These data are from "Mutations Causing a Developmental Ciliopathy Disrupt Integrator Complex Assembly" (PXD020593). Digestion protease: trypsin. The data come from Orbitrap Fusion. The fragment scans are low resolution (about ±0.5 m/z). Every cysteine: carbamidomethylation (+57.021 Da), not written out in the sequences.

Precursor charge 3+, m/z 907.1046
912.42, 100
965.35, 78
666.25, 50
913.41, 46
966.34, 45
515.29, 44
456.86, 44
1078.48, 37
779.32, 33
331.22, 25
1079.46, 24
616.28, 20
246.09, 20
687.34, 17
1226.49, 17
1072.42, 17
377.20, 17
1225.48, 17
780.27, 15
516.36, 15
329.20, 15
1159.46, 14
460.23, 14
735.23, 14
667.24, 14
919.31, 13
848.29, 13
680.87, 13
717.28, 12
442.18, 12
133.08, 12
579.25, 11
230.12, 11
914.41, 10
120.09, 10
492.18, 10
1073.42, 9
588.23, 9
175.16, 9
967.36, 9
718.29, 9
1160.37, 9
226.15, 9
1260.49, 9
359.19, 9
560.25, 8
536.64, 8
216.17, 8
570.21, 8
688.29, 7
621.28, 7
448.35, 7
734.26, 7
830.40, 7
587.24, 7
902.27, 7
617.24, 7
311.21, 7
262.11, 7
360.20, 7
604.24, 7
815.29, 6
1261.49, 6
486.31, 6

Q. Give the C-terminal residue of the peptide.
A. Arginine, R.

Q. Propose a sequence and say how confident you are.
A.
1. FNDDEINALSQLVTSCPQATPSGVR | near certain

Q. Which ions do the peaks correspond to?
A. 120.09 (imm(F)); 175.16 (y(1)); 262.11 (b(2)); 311.21 (b(5)++); 331.22 (y(3)); 377.20 (b(3)); 456.86 (y(9)++); 460.23 (b(8)++); 492.18 (b(4)); 515.29 (y(5)); 516.36 (y(5) 13C); 536.64 (y(10)++); 560.25 (b(10)++); 604.24 (b(5)-NH3); 616.28 (y(6)); 617.24 (y(6) 13C); 621.28 (b(5)); 687.34 (y(7)); 688.29 (y(7) 13C); 717.28 (b(6)-NH3); 734.26 (b(6)); 830.40 (b(7)-H2O); 848.29 (b(7)); 902.27 (b(8)-NH3); 912.42 (y(9)); 913.41 (y(9) 13C); 919.31 (b(8)); 1072.42 (y(10)); 1073.42 (y(10) 13C); 1159.46 (y(11)); 1160.37 (y(11) 13C); 1260.49 (y(12)); 1261.49 (y(12) 13C)

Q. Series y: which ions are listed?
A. y1, y3, y5, y6, y7, y9, y10, y11 and y12.